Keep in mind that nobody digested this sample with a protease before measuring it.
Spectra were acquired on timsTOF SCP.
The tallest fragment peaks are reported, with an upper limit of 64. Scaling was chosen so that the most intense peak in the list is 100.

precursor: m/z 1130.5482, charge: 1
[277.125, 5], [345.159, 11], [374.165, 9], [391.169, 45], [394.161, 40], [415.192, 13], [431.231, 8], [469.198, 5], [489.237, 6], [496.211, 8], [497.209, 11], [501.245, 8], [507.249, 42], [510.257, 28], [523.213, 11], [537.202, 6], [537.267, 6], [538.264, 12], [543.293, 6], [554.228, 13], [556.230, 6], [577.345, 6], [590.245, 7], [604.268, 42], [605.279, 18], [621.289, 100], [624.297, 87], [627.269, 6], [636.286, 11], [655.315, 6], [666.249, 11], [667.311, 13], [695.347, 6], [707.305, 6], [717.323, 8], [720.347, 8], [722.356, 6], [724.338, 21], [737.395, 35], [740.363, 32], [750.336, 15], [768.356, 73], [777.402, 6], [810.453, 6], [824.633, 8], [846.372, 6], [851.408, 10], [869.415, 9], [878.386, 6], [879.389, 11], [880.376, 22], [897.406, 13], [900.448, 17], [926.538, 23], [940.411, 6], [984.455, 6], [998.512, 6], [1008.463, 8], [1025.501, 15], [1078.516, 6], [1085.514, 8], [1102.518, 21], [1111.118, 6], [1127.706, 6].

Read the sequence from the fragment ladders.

The precursor appears at m/z 1130.5482 with charge 1+; its neutral mass is 1129.541 Da.

The y ladder begins at 19.018 (water plus a proton) and is read from the C-terminus:
y(n) 510.257: +491.239 = an unread stretch
y(n) 624.297: +114.040 = N
y(n) 737.395: +113.098 = L/I
y(n) 900.448: +163.053 = Y
From the end of the y ladder to the whole peptide (MH+): 230.10 = a gap that fits E + T, or M + V (order open)

Take a proton (1.007) as the start and read the b series from the N-terminus:
b(n) 394.161: +393.154 = an unread stretch
b(n) 507.249: +113.088 = L/I
b(n) 621.289: +114.040 = N
b(n) 768.356: +147.067 = F
b(n) 897.406: +129.050 = E
b(n) 1025.501: +128.095 = K
From: last b ion; to: whole peptide (MH+ - H2O); difference: 87.04 = S

Combined: <230.10>YLNFEKS. These steps give only the mass of each gap. Leu and Ile weigh the same, so both are written L.

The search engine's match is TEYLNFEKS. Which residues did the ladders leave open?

230.10: TE, 230.090 by calculation
Calculated mass 1129.529 Da; observed 1129.541 Da.

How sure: 99%
Annotated peaks:
| m/z | ion |
|---|---|
| 621.29 | b5 |
| 624.30 | y5 |
| 768.36 | b6 |
| 604.27 | b5-NH3 |
| 507.25 | b4 |
| 394.16 | b3 |
| 737.40 | y6 |
| 740.36 | a6 |
| 510.26 | y4 |
| 880.38 | b7-NH3 |
| 605.28 | b5-NH3 13C |
| 900.45 | y7 |
| 750.34 | b6-H2O |
| 1025.50 | b8 |
| 897.41 | b7 |
| 538.26 | internal-YLNF |
| 879.39 | b7-H2O |
| 869.42 | a7 |
| 720.35 | y6-NH3 |
| 1008.46 | b8-NH3 |
| 489.24 | b4-H2O |